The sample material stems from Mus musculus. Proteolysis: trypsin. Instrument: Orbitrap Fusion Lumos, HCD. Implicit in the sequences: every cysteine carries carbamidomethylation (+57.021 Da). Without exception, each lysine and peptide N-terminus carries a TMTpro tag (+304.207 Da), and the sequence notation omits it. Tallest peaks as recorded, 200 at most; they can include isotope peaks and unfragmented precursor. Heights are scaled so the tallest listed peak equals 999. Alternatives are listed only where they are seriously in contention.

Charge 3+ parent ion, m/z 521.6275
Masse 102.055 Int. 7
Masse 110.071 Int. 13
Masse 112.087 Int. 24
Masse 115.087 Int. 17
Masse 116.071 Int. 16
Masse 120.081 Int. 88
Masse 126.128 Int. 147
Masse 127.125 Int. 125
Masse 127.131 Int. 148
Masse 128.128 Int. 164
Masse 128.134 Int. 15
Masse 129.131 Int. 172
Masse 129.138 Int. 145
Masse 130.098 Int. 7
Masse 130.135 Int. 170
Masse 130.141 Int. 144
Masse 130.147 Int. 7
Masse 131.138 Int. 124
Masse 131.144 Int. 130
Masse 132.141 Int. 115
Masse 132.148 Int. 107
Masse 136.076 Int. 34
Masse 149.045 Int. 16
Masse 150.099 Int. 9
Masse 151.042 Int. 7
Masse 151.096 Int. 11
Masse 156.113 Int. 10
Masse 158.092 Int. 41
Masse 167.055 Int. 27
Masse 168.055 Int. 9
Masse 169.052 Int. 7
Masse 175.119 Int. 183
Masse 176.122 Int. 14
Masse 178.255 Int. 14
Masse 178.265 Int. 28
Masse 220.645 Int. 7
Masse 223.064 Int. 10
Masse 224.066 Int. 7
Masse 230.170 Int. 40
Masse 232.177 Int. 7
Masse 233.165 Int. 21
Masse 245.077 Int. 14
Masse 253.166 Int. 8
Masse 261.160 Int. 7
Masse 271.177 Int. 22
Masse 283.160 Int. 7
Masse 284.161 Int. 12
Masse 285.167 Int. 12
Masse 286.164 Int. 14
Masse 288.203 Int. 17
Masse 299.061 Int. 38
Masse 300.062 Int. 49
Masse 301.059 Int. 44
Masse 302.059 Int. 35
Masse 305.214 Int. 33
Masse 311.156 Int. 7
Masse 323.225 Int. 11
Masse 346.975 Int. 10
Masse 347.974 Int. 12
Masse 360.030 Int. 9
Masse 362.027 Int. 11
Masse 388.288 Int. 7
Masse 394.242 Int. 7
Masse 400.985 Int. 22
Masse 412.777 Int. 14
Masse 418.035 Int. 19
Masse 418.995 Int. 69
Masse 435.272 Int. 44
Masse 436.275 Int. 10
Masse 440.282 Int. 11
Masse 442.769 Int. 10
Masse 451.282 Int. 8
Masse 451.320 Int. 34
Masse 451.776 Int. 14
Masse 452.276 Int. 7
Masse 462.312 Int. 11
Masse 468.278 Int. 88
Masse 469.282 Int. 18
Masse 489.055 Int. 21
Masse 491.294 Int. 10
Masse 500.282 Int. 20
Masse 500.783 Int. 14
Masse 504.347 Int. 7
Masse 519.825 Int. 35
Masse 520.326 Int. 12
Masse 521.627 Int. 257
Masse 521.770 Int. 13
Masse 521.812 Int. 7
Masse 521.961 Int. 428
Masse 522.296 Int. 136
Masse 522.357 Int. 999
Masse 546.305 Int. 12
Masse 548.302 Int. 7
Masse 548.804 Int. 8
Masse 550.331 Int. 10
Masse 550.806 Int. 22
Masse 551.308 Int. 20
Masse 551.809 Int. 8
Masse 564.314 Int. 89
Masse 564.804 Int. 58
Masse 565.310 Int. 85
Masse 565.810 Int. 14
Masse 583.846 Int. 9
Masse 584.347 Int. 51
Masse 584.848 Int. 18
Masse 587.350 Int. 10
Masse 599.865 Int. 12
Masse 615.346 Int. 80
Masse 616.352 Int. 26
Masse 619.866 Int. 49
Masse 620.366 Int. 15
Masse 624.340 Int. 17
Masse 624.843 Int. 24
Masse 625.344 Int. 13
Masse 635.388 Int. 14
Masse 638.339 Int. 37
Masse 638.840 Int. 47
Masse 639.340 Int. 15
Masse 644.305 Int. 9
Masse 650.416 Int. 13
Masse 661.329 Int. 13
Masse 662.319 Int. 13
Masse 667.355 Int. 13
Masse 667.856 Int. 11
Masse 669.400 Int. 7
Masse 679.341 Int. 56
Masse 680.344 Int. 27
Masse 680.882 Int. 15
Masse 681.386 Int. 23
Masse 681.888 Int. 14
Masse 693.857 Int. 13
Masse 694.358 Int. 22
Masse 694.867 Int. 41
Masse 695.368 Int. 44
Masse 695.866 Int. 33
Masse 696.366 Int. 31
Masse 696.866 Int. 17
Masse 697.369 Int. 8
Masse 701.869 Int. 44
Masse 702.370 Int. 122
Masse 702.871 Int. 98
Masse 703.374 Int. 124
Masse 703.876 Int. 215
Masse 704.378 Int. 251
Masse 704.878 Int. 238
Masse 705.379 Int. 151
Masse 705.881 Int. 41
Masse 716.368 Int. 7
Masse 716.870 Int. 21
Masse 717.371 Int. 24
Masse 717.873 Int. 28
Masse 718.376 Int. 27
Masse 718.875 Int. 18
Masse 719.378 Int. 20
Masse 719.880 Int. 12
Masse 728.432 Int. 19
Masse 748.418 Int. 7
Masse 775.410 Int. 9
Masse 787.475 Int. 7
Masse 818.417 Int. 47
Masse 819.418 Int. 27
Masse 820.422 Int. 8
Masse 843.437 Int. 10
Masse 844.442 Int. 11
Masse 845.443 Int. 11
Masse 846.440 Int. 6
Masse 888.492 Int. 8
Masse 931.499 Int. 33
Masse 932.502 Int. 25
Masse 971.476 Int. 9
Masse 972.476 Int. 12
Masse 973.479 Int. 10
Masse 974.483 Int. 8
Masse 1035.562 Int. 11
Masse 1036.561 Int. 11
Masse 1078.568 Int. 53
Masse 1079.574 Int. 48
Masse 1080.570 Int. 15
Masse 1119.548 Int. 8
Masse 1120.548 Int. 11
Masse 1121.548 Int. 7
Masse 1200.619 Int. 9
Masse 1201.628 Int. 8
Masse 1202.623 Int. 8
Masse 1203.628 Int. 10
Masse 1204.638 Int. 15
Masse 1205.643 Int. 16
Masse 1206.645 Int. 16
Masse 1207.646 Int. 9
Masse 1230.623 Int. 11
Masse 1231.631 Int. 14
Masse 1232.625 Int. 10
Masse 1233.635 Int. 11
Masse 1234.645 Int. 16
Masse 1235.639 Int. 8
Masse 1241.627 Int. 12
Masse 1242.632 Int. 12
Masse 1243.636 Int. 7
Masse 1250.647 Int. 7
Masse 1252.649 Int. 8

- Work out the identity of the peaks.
  175.119 y(1) +R | 288.203 y(2) +L | 435.272 y(3) +F | 564.314 y(4) +E | 679.341 y(5) +D | 548.302 y(8)++ +FIR | 468.278 b(1) +Y | 615.346 b(2) +F | 728.432 b(3) +I | 442.769 b(4)++ +R | 500.282 b(5)++ +D | 564.804 b(6)++ +E | 638.339 b(7)++ +F | 158.092 y(1)-NH3 | 271.177 y(2)-NH3 | 546.305 y(4)-H2O | 661.329 y(5)-H2O | 662.319 y(5)-NH3 | 818.417 y(6)-NH3 | 931.499 y(7)-NH3 | 1078.568 y(8)-NH3 | 440.282 a(1) | 587.350 a(2) | 521.627 prec+++ | 102.055 immonium E | 112.087 immonium R-NH3 | 120.081 immonium F | 136.076 immonium Y | 305.214 intact tag | 126.128 tag reporter | 127.125 tag reporter | 127.131 tag reporter | 128.128 tag reporter | 128.134 tag reporter | 129.131 tag reporter | 129.138 tag reporter | 130.135 tag reporter | 130.141 tag reporter | 130.147 tag reporter | 131.138 tag reporter | 131.144 tag reporter | 132.141 tag reporter | 132.148 tag reporter | 176.122 y(1) M+1 | 436.275 y(3) M+1 | 469.282 b(1) M+1 | 500.783 b(5)++ M+1 | 521.961 prec+++ M+1 | 522.296 prec+++ M+2 | 548.804 y(8)++ M+1 | 616.352 b(2) M+1 | 638.840 b(7)++ M+1 | 639.340 b(7)++ M+2 | 680.344 y(5) M+1 | 819.418 y(6)-NH3 M+1 | 820.422 y(6)-NH3 M+2 | 932.502 y(7)-NH3 M+1 | 1079.574 y(8)-NH3 M+1 | 1080.570 y(8)-NH3 M+2

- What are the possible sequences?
  YFIRDEFLR
Match probability: 99%
Alternatives: nothing close

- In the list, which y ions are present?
  y1, y2, y3, y4, y5 and y8.

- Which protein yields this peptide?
  Guanine nucleotide-binding protein G(s) subunit alpha isoforms XLas (Gnas, Q6R0H7), residues 1078 to 1086.